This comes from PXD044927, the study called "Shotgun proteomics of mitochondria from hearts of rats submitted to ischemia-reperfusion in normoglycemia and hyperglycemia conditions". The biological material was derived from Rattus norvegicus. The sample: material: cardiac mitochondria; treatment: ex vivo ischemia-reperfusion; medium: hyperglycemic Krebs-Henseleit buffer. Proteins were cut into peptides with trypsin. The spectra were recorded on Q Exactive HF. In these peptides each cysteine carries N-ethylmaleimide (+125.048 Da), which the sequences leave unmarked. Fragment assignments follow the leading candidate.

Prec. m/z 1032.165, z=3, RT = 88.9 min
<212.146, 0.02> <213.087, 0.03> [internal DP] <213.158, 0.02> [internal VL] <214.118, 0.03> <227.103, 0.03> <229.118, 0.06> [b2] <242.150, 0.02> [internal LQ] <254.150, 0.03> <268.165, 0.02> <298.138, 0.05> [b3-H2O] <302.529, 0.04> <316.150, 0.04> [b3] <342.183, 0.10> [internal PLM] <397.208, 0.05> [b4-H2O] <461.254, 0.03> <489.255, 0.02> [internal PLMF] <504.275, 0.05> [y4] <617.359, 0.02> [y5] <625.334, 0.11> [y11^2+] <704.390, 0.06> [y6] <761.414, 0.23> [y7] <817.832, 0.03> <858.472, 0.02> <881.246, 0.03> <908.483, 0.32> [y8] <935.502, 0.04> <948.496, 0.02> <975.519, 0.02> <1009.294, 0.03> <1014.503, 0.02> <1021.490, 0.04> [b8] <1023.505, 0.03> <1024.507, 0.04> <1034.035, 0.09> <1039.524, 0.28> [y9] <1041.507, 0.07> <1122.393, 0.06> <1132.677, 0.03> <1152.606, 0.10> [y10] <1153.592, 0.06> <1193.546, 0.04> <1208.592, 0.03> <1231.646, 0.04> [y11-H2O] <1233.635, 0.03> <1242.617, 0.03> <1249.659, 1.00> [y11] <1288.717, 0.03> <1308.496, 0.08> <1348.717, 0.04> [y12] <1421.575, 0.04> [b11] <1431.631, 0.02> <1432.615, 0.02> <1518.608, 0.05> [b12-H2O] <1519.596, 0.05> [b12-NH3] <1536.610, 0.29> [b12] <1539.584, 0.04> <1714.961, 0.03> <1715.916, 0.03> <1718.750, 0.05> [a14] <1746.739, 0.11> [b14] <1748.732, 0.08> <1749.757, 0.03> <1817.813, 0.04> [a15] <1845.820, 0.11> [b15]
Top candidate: DISVLQCHGDCDPLVPLMFGSLTVER
Confidence: 99%
Molecular formula: C135H212N34O43S3 | Source protein: Acyl-protein thioesterase 1 (Lypla1, P70470) | Residues: 163-188